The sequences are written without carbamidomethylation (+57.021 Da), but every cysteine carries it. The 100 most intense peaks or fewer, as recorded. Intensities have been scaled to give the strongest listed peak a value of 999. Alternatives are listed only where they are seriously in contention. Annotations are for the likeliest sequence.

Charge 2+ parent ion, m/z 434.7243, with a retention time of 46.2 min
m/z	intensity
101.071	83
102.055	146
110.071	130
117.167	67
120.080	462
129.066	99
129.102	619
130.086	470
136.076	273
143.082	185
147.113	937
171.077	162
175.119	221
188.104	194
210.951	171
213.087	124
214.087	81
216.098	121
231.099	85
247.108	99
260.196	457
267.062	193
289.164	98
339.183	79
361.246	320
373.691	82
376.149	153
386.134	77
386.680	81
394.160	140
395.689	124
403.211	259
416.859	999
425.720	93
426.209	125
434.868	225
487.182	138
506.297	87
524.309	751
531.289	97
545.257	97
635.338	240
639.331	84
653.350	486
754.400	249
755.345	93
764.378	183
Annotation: 147.113 y1 +K; 260.196 y2 +L; 361.246 y3 +T; 524.309 y4 +Y; 653.350 y5 +E; 754.400 y6 +T; 216.098 b2 +NT; 129.102 y1-H2O; 130.086 y1-NH3; 506.297 y4-H2O; 635.338 y5-H2O; 188.104 a2; 425.720 prec-H2O++; 426.209 prec-NH3++; 213.087 int TE-H2O; 231.099 int TE; 376.149 int TEY-H2O; 394.160 int TEY; 102.055 Imm-E; 136.076 Imm-Y
Leading candidate: NTEYTLK [99%]
Calculated monoisotopic mass: 867.4338 Da
Intensity explained: 57%
Cleavages seen: 6 of 6
Organism: Saccharomyces cerevisiae
Measured neutral mass: 867.434 Da

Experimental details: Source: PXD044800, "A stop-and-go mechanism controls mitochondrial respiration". Sample origin: Saccharomyces cerevisiae. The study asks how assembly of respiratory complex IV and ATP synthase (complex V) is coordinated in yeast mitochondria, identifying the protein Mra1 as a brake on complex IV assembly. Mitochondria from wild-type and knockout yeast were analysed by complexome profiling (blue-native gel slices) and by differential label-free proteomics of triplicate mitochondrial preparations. Conditions of this sample: material: mitochondria. Enzyme used for proteolysis: trypsin. Instrument for these spectra: Orbitrap Exploris 480.